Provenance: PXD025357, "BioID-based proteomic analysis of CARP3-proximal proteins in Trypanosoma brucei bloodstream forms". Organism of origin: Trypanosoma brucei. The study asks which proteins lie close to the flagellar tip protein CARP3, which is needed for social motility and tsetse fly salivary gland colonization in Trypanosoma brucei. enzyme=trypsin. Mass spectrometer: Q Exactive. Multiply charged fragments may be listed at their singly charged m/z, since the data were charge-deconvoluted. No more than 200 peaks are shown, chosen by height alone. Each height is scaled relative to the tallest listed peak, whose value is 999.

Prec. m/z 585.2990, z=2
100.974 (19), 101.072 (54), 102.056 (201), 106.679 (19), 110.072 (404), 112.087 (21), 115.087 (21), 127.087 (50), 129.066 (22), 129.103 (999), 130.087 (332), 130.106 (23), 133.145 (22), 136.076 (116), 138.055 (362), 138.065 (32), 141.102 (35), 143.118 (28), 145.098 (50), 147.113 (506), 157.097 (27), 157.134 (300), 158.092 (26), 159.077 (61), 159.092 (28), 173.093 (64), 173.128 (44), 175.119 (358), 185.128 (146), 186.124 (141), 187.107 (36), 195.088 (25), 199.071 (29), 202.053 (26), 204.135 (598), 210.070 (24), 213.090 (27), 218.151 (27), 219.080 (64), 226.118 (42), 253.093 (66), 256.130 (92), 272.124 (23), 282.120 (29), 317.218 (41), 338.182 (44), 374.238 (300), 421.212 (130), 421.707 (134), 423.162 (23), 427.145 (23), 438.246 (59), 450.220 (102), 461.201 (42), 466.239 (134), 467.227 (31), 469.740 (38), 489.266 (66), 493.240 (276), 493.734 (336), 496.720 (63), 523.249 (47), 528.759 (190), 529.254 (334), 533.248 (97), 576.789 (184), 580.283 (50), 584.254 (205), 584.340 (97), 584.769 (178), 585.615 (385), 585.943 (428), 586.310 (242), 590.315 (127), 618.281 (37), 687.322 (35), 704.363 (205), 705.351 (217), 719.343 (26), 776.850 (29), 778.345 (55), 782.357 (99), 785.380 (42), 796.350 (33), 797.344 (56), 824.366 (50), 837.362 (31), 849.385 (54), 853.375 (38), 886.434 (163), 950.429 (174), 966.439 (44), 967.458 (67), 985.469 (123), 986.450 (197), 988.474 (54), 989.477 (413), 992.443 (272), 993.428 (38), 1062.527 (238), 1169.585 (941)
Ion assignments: y1+ = 147.113 | y2+ = 204.135 | y3+ = 317.218 | y4+ = 374.238 | y5+ = 489.266 | y6+ = 590.315 | y7+ = 704.363 | y8++ = 421.212 | y10+ = 985.469 | y10++ = 493.240 | y11++ = 528.759 | b2+ = 185.128 | b5+ = 466.239 | b6+ = 580.283 | b8+ = 796.350 | b9+ = 853.375 | y1-H2O+ = 129.103 | y1-NH3+ = 130.087 | y2-H2O+ = 186.124 | y2-NH3+ = 187.107 | y7-NH3+ = 687.322 | y10-H2O+ = 967.458 | b8-H2O+ = 778.345 | a2+ = 157.134 | a5+ = 438.246 | parent-NH3++ = 576.789 | parent+ = 1169.585 | int(SGH) = 282.120 | immonium H = 110.072 | y1-H2O+ iso1 = 130.106
Assignment: LASGHNTN[Deamidated]GLGK (prob. 99%)
Modifications: deamidation on N8 | Formula: C48H80N16O18 | Error: -0.2 ppm | Matched intensity: 48% | Bond coverage: 10 of 11 | Measured neutral mass: 1168.583 Da | Residues the ladder does not order: S3-G4